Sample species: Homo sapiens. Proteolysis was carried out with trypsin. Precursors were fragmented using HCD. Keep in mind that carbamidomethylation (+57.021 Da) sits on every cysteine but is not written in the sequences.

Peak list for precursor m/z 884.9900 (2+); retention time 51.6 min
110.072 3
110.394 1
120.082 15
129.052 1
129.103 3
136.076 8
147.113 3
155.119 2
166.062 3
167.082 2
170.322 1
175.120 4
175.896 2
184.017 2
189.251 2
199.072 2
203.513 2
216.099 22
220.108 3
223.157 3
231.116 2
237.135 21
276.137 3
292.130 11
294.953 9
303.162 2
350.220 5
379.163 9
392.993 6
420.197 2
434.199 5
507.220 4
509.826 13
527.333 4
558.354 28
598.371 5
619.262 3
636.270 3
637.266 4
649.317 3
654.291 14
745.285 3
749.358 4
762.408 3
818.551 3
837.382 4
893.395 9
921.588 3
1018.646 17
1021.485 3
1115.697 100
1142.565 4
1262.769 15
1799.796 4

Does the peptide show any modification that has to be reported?
Nope.

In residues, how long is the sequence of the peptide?
It has 16 residues.

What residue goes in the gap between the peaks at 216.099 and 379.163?
It works out to 163.064, which fits tyrosine (Y) (residue mass 163.063).

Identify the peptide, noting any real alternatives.
SQYQFPPPLIAPAAIR
How sure: high

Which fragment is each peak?
y1 (175.12); y5 (527.33); y6 (598.37); y9 (921.59); y10 (1018.65); y10^2+ (509.83); y11 (1115.70); y11^2+ (558.35); y12 (1262.77); b2 (216.10); b3 (379.16); b4 (507.22); b5 (654.29); b2-NH3 (199.07); b5-NH3 (637.27); int(QF) (276.14); int(QY) (292.13); imm F (120.08); imm Y (136.08)

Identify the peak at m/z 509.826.
It is y10^2+ at m/z 509.826: the last 10 residues (PPLIAPAAIR), charge 2+.